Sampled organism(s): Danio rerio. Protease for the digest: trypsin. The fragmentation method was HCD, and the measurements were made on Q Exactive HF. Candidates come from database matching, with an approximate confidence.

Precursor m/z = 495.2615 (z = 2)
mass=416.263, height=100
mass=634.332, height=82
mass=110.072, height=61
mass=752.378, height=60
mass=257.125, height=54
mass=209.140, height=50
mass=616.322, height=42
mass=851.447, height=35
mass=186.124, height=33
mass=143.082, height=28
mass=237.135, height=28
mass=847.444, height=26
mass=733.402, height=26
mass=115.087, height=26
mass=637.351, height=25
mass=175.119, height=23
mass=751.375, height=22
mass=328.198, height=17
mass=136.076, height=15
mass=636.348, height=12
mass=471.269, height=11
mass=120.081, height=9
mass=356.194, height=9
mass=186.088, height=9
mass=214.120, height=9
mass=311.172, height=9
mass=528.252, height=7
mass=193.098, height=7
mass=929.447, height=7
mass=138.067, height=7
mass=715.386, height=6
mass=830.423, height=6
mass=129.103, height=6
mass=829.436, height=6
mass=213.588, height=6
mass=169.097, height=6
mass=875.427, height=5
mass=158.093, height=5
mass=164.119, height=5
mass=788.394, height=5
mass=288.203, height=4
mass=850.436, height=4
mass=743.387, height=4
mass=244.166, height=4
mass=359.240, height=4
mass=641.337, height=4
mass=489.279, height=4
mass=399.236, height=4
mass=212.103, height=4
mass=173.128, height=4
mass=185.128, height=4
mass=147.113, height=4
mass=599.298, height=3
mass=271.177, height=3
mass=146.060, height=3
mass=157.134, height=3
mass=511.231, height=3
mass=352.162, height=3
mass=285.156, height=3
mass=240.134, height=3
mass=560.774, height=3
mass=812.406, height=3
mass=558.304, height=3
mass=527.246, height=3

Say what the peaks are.
175.119: y1 | 288.203: y2 | 359.240: y3 | 416.263: y4 | 634.332: y5 | 733.402: y6 | 847.444: y7 | 143.082: b2 | 257.125: b3 | 356.194: b4 | 158.093: y1-NH3 | 271.177: y2-NH3 | 399.236: y4-NH3 | 830.423: y7-NH3 | 115.087: a2 | 328.198: a4 | 157.134: internal-AL-CO | 185.128: internal-AL | 186.088: internal-AN | 186.124: internal-NV-CO | 214.120: internal-NV | 285.156: internal-ANV

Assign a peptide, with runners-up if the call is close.
AANVW[Dioxidation]GALR [probable]